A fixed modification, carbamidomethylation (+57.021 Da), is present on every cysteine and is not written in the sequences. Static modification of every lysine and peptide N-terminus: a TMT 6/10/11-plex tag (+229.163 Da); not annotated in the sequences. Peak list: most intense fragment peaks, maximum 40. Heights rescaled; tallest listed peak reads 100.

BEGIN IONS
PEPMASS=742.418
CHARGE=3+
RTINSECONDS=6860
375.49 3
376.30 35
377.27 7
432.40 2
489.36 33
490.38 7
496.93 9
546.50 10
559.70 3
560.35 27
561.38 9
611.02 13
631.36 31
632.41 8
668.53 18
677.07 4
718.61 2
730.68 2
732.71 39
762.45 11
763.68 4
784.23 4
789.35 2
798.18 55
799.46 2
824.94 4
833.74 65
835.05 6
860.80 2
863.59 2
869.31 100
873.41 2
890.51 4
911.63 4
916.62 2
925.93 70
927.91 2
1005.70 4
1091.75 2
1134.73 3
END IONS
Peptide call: NHLGVLEVEDQMAALK (firm)
PTMs: only the fixed ones; Chemical formula: C92[13C]8H167N23[15N]2O29S; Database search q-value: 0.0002; Species: Paratrimastix pyriformis
Labelled peaks:
376.30  y1+
489.36  y2+
560.35  y3+
631.36  y4+
762.45  y5+
890.51  y6+
1134.73  y8+
863.59  b6+
496.93  b7++
1091.75  b8+
546.50  b8++
611.02  b9++
668.53  b10++
732.71  b11++
798.18  b12++
833.74  b13++
869.31  b14++
925.93  b15++
377.27  y1+ 13C
490.38  y2+ 13C
561.38  y3+ 13C
632.41  y4+ 13C

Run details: Species sampled: Paratrimastix pyriformis. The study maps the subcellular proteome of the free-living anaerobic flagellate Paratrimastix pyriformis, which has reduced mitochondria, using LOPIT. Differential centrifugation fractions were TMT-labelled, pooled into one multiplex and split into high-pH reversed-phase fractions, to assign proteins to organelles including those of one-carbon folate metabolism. Recorded for this sample: material: cells; tmt channels: differential centrifugation subcellular fractions (LOPIT). Proteins were cut into peptides with trypsin. For these measurements the instrument was Orbitrap Fusion and fragmentation was done by CID. Fragment m/z values are accurate only to about 0.5.